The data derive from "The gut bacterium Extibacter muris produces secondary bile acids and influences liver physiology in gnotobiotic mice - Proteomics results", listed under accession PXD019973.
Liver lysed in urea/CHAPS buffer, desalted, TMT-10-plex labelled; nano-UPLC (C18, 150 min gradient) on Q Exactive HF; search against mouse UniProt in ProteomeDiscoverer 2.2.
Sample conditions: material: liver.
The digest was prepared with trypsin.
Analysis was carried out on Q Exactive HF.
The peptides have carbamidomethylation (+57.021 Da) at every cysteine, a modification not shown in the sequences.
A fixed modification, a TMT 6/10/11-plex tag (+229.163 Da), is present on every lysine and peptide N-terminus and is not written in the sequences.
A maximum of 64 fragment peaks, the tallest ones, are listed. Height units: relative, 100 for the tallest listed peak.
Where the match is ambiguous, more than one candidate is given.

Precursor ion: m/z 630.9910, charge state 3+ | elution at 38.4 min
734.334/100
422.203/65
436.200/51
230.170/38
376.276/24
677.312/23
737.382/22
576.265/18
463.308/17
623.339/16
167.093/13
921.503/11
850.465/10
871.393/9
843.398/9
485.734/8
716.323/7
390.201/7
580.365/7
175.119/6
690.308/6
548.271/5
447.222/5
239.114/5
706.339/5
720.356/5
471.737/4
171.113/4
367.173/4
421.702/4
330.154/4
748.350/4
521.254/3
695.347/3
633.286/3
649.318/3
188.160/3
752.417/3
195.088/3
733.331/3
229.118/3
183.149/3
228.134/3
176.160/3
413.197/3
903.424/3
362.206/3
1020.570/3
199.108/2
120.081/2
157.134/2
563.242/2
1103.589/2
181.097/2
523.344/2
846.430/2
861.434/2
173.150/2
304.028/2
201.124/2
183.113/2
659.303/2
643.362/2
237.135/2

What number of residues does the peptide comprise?
13 residues in total.

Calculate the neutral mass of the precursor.
It is 1889.951 Da, since (m/z − 1.00728) × 3 gives that value.

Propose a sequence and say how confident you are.
  CGETGHVAINCSK (99%)

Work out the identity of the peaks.
167.093 is internal GH-CO; 171.113 is internal VA; 195.088 is internal GH; 228.134 is internal IN; 230.170 is tag ion; 237.135 is internal HV; 362.206 is a1; 376.276 is y1; 390.201 is b1; 436.200 is b6^2+; 447.222 is b2; 463.308 is y2; 485.734 is b7^2+; 521.254 is b8^2+; 548.271 is a3; 576.265 is b3; 623.339 is y3; 649.318 is a4; 659.303 is b4-H2O; 677.312 is b4; 706.339 is a5; 716.323 is b5-H2O; 720.356 is y4-NH3; 734.334 is b5; 737.382 is y4; 843.398 is a6; 850.465 is y5; 871.393 is b6; 921.503 is y6; 1020.570 is y7

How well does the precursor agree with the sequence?
Computed m/z 630.9904, giving +1.0 ppm error.

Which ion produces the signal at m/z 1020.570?
The peak at m/z 1020.570 is assigned to y7, which represents the last 7 residues (VAINCSK), charge 1+.